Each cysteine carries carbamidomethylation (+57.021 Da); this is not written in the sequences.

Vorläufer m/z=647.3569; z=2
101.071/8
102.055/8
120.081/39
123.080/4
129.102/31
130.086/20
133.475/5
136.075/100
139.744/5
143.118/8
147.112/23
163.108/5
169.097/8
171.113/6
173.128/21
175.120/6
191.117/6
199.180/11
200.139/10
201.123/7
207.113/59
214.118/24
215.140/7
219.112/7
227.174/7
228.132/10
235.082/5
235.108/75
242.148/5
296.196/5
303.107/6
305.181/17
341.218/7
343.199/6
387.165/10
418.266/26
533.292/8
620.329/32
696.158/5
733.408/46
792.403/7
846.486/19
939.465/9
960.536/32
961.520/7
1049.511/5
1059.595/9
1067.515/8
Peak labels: 147.112 y1 +K | 305.181 y3 +GT | 418.266 y4 +L | 533.292 y5 +D | 620.329 y6 +S | 733.408 y7 +L | 846.486 y8 +L | 960.536 y9 +N | 1059.595 y10 +V | 235.108 b2 +YA | 129.102 y1-H2O | 130.086 y1-NH3 | 207.113 a2 | 143.118 int. AV-CO | 171.113 int. AV | 173.128 int. LS-CO | 199.180 int. LL-CO | 200.139 int. NL-CO | 201.123 int. LS | 214.118 int. VN | 227.174 int. LL | 228.132 int. NL | 341.218 int. NLL | 136.075 imm Y
Proposed peptide: YAVNLLSDLGTK
Conf.: 0.99
Elemental formula: C58H96N14O19; Calculated monoisotopic mass: 1292.6976 Da; Error: +1.3 ppm; Matched intensity: 76%; Bond coverage: 9 of 11; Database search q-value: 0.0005; Precursor neutral mass: 1292.699 Da; Order not fixed by the main ion series: Y1-A2, G10-T11

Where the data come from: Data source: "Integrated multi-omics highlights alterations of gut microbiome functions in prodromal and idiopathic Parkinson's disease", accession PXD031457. Experimental condition: organism: human gut metagenome; material: feces; clinical group: idiopathic REM sleep behaviour disorder. The enzyme used for digestion was trypsin. The data come from Q Exactive HF.